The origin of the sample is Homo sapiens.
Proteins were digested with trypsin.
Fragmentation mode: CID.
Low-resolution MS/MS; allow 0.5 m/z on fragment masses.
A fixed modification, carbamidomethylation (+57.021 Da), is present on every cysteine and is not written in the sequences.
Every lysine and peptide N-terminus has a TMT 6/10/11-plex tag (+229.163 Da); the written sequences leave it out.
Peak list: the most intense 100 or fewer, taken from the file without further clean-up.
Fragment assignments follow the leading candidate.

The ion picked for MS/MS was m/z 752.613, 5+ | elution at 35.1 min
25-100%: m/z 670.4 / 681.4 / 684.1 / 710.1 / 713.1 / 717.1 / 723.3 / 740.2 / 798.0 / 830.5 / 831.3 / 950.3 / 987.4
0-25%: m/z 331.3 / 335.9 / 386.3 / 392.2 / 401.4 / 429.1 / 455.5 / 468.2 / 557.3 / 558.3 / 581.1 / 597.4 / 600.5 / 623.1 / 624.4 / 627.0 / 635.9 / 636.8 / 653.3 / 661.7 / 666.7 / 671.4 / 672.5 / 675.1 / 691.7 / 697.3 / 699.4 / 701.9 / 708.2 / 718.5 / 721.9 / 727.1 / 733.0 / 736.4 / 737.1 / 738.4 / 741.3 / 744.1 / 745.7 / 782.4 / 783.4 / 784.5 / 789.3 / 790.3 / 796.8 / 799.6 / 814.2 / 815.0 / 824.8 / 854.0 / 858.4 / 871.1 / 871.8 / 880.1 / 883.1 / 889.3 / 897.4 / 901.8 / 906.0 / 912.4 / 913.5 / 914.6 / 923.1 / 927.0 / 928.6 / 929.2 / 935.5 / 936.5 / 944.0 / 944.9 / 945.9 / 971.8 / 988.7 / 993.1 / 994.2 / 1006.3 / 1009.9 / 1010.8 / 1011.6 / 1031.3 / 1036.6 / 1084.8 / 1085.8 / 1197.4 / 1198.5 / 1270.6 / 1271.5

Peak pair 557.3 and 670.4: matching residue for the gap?
A difference of 113.1 is observed; it matches leucine or isoleucine (L/I), residue mass 113.1.

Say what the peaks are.
mz,ion
468.2,y4
597.4,y5
1270.6,y11
635.9,y11(2+)
871.1,y13(2+)
935.5,y14(2+)
723.3,y17(3+)
1197.4,y19(2+)
993.1,y22(3+)
429.1,b2
557.3,b3
670.4,b4
783.4,b5
912.4,b6
684.1,b8(2+)
796.8,b10(2+)
889.3,b12(2+)
1009.9,b14(2+)
830.5,b16(3+)
401.4,y7(2+) or a2
671.4,b4 M+1
784.5,b5 M+1
913.5,b6 M+1
1271.5,y11 M+1

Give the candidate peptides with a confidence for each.
QAQILEPKPEPSLEIKPEQDGM(ox)EHVGR
Estimated confidence: secure, 99%
Alternative assignments: nothing close

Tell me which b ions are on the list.
b2, b3, b4, b5, b6, b8, b10, b12, b14 and b16.

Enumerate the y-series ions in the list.
y4, y5, y11, y13, y14, y17, y19 and y22.